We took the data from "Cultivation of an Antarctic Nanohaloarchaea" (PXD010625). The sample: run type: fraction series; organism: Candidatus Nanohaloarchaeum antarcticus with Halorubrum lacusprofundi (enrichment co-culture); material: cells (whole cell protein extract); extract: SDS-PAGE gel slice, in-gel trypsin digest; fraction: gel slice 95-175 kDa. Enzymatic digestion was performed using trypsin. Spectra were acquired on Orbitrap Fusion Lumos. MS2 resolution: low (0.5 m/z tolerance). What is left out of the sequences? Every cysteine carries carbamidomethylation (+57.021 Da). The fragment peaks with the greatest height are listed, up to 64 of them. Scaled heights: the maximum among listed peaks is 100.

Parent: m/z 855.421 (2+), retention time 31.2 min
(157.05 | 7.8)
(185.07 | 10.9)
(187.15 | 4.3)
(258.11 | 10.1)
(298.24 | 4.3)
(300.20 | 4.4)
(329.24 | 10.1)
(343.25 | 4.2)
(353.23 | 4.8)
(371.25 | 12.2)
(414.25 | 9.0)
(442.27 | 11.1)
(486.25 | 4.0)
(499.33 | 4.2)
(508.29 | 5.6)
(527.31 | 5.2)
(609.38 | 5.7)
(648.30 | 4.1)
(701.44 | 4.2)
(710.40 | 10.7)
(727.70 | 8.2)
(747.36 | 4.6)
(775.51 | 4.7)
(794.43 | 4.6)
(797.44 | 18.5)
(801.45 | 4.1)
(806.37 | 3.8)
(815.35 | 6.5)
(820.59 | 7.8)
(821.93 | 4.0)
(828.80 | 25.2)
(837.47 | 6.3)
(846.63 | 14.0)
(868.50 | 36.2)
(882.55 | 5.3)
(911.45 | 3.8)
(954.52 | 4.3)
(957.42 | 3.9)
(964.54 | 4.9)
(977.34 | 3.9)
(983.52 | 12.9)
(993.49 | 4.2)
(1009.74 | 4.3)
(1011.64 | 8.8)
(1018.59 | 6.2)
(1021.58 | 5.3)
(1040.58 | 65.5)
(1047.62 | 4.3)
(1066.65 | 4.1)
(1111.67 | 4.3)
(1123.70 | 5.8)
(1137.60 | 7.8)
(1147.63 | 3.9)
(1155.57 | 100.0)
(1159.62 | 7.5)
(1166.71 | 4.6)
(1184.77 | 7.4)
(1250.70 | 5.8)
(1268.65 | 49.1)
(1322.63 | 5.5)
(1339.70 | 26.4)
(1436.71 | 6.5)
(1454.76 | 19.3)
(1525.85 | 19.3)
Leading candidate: AIADALDGDASTTYAVR (prob. 99%)
Elemental formula: C72H116N20O28; Explained intensity: 67%; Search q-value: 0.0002; Measured neutral mass: 1708.827 Da
Matched peaks:
(157.05 | 7.8) [none]
(185.07 | 10.9) [b2]
(187.15 | 4.3) [none]
(258.11 | 10.1) [none]
(298.24 | 4.3) [none]
(300.20 | 4.4) [none]
(329.24 | 10.1) [none]
(343.25 | 4.2) [a4]
(353.23 | 4.8) [b4-H2O]
(371.25 | 12.2) [b4]
(414.25 | 9.0) [a5]
(442.27 | 11.1) [b5]
(486.25 | 4.0) [none]
(499.33 | 4.2) [none]
(508.29 | 5.6) [y4]
(527.31 | 5.2) [a6]
(609.38 | 5.7) [y5]
(648.30 | 4.1) [none]
(701.44 | 4.2) [none]
(710.40 | 10.7) [y6]
(727.70 | 8.2) [y14++]
(747.36 | 4.6) [none]
(775.51 | 4.7) [none]
(794.43 | 4.6) [none]
(797.44 | 18.5) [y7]
(801.45 | 4.1) [none]
(806.37 | 3.8) [none]
(815.35 | 6.5) [none]
(820.59 | 7.8) [none]
(821.93 | 4.0) [none]
(828.80 | 25.2) [none]
(837.47 | 6.3) [none]
(846.63 | 14.0) [precursor-H2O++]
(868.50 | 36.2) [y8]
(882.55 | 5.3) [none]
(911.45 | 3.8) [none]
(954.52 | 4.3) [none]
(957.42 | 3.9) [none]
(964.54 | 4.9) [none]
(977.34 | 3.9) [none]
(983.52 | 12.9) [y9]
(993.49 | 4.2) [none]
(1009.74 | 4.3) [none]
(1011.64 | 8.8) [none]
(1018.59 | 6.2) [none]
(1021.58 | 5.3) [none]
(1040.58 | 65.5) [y10]
(1047.62 | 4.3) [none]
(1066.65 | 4.1) [none]
(1111.67 | 4.3) [none]
(1123.70 | 5.8) [none]
(1137.60 | 7.8) [y11-H2O]
(1147.63 | 3.9) [none]
(1155.57 | 100.0) [y11]
(1159.62 | 7.5) [none]
(1166.71 | 4.6) [none]
(1184.77 | 7.4) [none]
(1250.70 | 5.8) [y12-H2O]
(1268.65 | 49.1) [y12]
(1322.63 | 5.5) [y13-NH3]
(1339.70 | 26.4) [y13]
(1436.71 | 6.5) [none]
(1454.76 | 19.3) [y14]
(1525.85 | 19.3) [y15]